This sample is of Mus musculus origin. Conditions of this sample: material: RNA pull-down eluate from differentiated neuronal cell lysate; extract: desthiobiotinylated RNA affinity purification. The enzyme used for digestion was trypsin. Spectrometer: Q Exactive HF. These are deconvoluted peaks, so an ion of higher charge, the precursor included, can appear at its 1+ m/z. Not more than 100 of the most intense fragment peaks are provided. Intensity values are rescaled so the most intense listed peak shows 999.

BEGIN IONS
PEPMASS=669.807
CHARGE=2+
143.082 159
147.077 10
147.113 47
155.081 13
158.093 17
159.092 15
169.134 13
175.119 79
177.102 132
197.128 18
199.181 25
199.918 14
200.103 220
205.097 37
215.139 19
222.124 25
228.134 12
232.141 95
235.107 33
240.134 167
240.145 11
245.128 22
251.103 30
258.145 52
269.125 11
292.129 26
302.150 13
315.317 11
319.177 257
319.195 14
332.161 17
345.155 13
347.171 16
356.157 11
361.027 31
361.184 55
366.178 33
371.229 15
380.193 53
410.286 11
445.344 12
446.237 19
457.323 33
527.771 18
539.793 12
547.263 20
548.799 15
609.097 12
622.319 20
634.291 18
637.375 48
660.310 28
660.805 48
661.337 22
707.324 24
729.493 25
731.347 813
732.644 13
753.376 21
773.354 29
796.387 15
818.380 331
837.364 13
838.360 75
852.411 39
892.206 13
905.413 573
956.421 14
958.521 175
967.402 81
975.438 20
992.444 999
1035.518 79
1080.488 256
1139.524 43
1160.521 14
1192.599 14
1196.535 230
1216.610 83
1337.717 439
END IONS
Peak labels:
- 143.082: b2
- 158.093: y1-17
- 159.092: imm(W)
- 175.119: y1
- 177.102: internal GF-28
- 200.103: b3
- 205.097: internal GF
- 232.141: y2
- 235.107: internal FS
- 292.129: internal GFS
- 319.177: a4
- 347.171: b4
- 361.184: y3
- 366.178: y6^2
- 547.263: y4
- 634.291: y5
- 660.805: p-18^2
- 731.347: y6
- 818.380: y7
- 905.413: y8
- 992.444: y9
- 1196.535: y11
First choice: AAGFSSSPSWEGR
Confidence: very strong
Modified residues: none; Theoretical neutral mass: 1337.6000 Da; Intensity explained: 64%; Bonds covered: 11 of 12; Taxon: Mus musculus